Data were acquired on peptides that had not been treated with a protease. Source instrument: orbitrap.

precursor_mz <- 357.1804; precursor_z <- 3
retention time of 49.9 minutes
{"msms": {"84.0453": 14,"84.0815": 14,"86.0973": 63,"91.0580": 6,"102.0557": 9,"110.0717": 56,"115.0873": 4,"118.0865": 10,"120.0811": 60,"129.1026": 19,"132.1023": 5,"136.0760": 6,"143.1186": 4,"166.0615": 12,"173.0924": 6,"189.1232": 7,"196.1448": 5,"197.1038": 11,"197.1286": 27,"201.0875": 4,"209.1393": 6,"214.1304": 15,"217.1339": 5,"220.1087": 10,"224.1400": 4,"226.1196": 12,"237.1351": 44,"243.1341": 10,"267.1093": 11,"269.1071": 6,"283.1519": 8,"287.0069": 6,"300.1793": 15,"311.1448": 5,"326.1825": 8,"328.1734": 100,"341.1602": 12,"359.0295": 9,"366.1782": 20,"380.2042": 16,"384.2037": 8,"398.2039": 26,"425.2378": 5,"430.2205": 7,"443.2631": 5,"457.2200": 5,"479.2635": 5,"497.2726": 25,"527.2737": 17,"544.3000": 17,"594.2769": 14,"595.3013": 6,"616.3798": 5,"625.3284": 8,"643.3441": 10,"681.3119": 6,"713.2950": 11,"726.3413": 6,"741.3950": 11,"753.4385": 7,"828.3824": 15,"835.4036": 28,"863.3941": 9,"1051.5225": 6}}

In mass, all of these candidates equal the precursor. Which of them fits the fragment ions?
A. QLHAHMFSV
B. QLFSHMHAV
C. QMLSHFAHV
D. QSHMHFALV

B; QLFSHMHAV. For the b and y ions, the match counts are 2 for A, 8 for B, 2 for C and 1 for D.

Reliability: confident
Peak annotations:
| m/z | ion |
|---|---|
| 118.0865 | y1 |
| 189.1232 | y2 |
| 326.1825 | y3 |
| 457.2200 | y4 |
| 594.2769 | y5 |
| 681.3119 | y6 |
| 341.1602 | y6(2+) |
| 828.3824 | y7 |
| 224.1400 | b2-18 |
| 595.3013 | b5-18 |
| 726.3413 | b6-18 |
| 863.3941 | b7-18 |
| 84.0453 | imm Q-17 |
| 86.0973 | imm L/I |
| 110.0717 | imm H |
| 120.0811 | imm F |